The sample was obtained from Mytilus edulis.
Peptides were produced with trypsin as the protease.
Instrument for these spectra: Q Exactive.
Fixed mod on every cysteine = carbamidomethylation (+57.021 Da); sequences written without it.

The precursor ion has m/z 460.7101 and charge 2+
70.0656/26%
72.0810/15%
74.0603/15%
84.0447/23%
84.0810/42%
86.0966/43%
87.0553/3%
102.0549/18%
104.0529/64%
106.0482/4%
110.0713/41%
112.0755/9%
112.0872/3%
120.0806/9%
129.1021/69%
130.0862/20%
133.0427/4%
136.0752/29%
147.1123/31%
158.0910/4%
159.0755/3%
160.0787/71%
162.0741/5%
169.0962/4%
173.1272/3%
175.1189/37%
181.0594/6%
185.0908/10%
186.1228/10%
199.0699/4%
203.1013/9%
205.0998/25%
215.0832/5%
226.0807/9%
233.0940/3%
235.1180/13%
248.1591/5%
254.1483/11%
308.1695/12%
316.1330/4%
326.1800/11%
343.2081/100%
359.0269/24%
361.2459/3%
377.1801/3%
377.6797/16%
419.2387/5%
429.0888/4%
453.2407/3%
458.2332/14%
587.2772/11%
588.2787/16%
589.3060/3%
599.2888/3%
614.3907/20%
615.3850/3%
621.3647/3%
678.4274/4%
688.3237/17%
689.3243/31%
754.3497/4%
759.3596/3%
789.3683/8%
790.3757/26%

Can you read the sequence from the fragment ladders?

The uncharged mass of the precursor at m/z 460.7101 (2+) is 919.406 Da.

We read the y series from the C-terminus, starting from water plus a proton (19.018):
y1 175.1189: +156.1011 = R
y3 343.2081: +168.0892 = a gap consistent with A + P
y4 458.2332: +115.0251 = D
y5 587.2772: +129.0440 = E
y6 688.3237: +101.0465 = T
y7 789.3683: +101.0446 = T
Between the last y ion and the whole peptide (MH+): 131.04 = M

Together the steps give MTTED<gap 168.0892>R, with each open stretch written as its mass.

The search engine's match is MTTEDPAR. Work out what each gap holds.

PA weighs 168.090, for the gap of 168.0892.
Total: 919.407 Da calculated, 919.406 Da from the precursor.

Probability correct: 99%
Peak annotations: 70.0656 imm(P), 74.0603 imm(T), 84.0447 imm(E-H2O), 102.0549 imm(E), 104.0529 imm(M), 112.0872 imm(R-NH3), 158.0910 y1-NH3+, 175.1189 y1+, 205.0998 a2+, 215.0832 b2-H2O+, 233.0940 b2+, 316.1330 b3-H2O+, 326.1800 y3-NH3+, 343.2081 y3+, 458.2332 y4+, 587.2772 y5+, 688.3237 y6+, 789.3683 y7+